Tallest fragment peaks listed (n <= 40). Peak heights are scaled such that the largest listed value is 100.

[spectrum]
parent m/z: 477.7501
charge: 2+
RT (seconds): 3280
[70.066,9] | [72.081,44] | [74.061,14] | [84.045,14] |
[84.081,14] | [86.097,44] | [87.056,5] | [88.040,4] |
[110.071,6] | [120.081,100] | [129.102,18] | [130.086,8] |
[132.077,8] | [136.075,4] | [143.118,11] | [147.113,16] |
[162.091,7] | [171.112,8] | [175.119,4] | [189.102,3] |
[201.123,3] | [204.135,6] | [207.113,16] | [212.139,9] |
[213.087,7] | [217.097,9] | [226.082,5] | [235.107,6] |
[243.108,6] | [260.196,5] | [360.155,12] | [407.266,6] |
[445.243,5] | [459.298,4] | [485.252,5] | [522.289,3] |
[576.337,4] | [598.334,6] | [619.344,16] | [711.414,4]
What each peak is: 147.113 y1 +K; 260.196 y2 +I; 407.266 y3 +F; 522.289 y4 +D; 619.344 y5 +P; 235.107 b2 +FS; 129.102 y1-H2O; 130.086 y1-NH3; 217.097 b2-H2O; 207.113 a2; 213.087 int(PD); 360.155 int(PDF); 70.066 imm. P; 74.061 imm. T; 84.081 imm. K-NH3; 86.097 imm. L/I; 88.040 imm. D; 120.081 imm. F
Top candidate: FSTPDFIK, probability 99%
Calculated monoisotopic mass: 953.4858 Da; Matched intensity: 64%; Bond coverage: 6 of 7; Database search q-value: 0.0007; From protein: Enolase (eno, A0A3F3HFR4); Residues: 267-274; Specificity: one end was not made by the enzyme; Residues the ladder does not order: F1-S2

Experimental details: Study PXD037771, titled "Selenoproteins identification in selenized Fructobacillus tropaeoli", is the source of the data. The biological material was derived from Fructobacillus tropaeoli. Conditions of this sample: strain: CRL 2034; material: cell-free extract; medium: MRSf; time: 24 h growth; extract: size-exclusion chromatography selenium peak fraction, trypsin digest. Digestion enzyme: trypsin. Note that the data were acquired on Q Exactive HF with HCD fragmentation.